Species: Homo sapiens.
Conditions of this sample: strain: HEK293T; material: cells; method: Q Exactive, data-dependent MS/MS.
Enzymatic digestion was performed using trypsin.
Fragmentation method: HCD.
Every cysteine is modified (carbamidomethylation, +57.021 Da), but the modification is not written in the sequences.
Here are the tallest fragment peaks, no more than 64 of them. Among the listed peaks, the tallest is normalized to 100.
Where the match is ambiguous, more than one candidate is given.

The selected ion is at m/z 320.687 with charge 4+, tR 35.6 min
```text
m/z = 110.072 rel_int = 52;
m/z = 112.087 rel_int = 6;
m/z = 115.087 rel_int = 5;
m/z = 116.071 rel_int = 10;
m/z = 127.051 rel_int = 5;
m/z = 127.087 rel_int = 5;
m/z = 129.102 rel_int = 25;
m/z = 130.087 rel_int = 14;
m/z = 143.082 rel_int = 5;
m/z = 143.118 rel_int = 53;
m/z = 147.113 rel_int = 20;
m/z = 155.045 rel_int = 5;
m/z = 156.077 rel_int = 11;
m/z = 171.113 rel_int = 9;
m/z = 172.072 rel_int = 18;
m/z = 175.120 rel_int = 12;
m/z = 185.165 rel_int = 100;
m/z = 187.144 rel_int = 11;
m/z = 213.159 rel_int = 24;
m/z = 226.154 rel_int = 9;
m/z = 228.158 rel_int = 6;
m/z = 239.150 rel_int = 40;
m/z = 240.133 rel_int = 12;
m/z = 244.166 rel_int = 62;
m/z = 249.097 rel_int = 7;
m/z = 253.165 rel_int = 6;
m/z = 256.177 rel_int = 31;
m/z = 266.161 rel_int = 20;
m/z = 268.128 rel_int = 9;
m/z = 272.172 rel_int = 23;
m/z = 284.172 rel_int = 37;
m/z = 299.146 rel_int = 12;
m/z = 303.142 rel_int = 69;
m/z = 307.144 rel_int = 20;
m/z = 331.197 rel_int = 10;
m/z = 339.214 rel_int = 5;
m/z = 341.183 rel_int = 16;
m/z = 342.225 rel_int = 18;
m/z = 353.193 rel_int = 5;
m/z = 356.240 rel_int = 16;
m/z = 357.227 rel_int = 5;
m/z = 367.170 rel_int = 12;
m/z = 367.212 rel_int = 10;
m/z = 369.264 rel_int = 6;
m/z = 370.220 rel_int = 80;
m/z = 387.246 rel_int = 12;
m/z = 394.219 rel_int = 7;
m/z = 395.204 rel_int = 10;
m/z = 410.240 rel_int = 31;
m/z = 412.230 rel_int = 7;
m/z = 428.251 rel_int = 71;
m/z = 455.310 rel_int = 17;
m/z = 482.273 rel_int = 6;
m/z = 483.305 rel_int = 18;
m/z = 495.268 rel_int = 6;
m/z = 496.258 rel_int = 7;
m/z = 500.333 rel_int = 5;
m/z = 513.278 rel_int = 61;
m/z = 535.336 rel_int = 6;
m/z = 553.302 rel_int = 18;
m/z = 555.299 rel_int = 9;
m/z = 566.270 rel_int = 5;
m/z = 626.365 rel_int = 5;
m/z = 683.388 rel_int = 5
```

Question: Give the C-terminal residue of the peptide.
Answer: K, that is, lysine.

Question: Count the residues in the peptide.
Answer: Residues: 11.

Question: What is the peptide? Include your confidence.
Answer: VRNINGITQHK, secure

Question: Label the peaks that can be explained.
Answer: y1 = 147.113, y2 = 284.172, y3 = 412.230, y4 = 513.278, y5 = 626.365, y6 = 683.388, y10^3 = 394.219, b2 = 256.177, b3 = 370.220, b4 = 483.305, y1-H2O = 129.102, y1-NH3 = 130.087, y2-H2O = 266.161, y3-NH3 = 395.204, y4-H2O = 495.268, b2-NH3 = 239.150, b3-NH3 = 353.193, a3 = 342.225, a4 = 455.310, int(TQH) = 367.170, imm H = 110.072, imm R-NH3 = 112.087